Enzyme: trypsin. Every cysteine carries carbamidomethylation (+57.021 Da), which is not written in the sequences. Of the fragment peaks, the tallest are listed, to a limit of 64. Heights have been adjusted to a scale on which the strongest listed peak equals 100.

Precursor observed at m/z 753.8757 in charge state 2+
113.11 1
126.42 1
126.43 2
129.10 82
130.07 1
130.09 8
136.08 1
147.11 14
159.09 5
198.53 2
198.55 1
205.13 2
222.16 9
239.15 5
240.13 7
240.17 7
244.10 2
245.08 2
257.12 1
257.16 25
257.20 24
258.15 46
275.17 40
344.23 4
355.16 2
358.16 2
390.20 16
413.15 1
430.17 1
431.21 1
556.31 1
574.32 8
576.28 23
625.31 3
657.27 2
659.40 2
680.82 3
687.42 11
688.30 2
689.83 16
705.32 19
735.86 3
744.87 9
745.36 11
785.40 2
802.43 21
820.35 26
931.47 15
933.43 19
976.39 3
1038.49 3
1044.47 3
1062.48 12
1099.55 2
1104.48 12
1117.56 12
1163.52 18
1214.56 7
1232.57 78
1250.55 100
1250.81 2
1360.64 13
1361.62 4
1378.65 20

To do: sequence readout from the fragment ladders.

The neutral mass of the precursor (m/z 753.8757, 2+) is 1505.737 Da.

We read the y series from the C-terminus, starting from water plus a proton (19.018):
y1 147.11: +128.09 = K
y2 275.17: +128.06 = Q
y3 390.20: +115.03 = D
y4 576.28: +186.08 = W
y5 705.32: +129.04 = E
y6 820.35: +115.03 = D
y7 933.43: +113.08 = L/I
y8 1062.48: +129.05 = E
y9 1163.52: +101.04 = T
y10 1250.55: +87.03 = S
y11 1378.65: +128.10 = K
Gap between the last y ion and the whole peptide (MH+): 128.09 = K

The b ladder begins at 1.007 (a proton) and is read from the N-terminus:
b2 257.20: +256.19 = possibly K + K
b3 344.23: +87.03 = S
b5 574.32: +230.09 = tentatively E + T, or M + V, order unknown
b6 687.42: +113.10 = L/I
b7 802.43: +115.01 = D
b8 931.47: +129.04 = E
b9 1117.56: +186.09 = W
b10 1232.57: +115.01 = D
b11 1360.64: +128.07 = Q
End of the b ladder to MH+ - H2O: 128.09 = K

Peptide: KKSTEIDEWDQK | calculated mass: 1505.736 Da. The ladders do not distinguish L from I.

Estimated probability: 99%
Peak labels: 147.11 -> y1; 275.17 -> y2; 390.20 -> y3; 576.28 -> y4; 705.32 -> y5; 820.35 -> y6; 933.43 -> y7; 1062.48 -> y8; 1163.52 -> y9; 1250.55 -> y10; 1378.65 -> y11; 689.83 -> y11++; 257.20 -> b2; 344.23 -> b3; 574.32 -> b5; 687.42 -> b6; 802.43 -> b7; 931.47 -> b8; 1117.56 -> b9; 1232.57 -> b10; 1360.64 -> b11; 680.82 -> b11++; 129.10 -> y1-H2O; 130.09 -> y1-NH3; 257.16 -> y2-H2O; 258.15 -> y2-NH3; 688.30 -> y5-NH3; 1044.47 -> y8-H2O; 1361.62 -> y11-NH3; 240.17 -> b2-NH3; 556.31 -> b5-H2O; 785.40 -> b7-NH3; 1099.55 -> b9-H2O; 1214.56 -> b10-H2O; 744.87 -> precursor-H2O++; 745.36 -> precursor-NH3++; 244.10 -> int. DQ; 245.08 -> int. DE; 358.16 -> int. EID; 430.17 -> int. WDQ; 431.21 -> int. STEI; 159.09 -> W immonium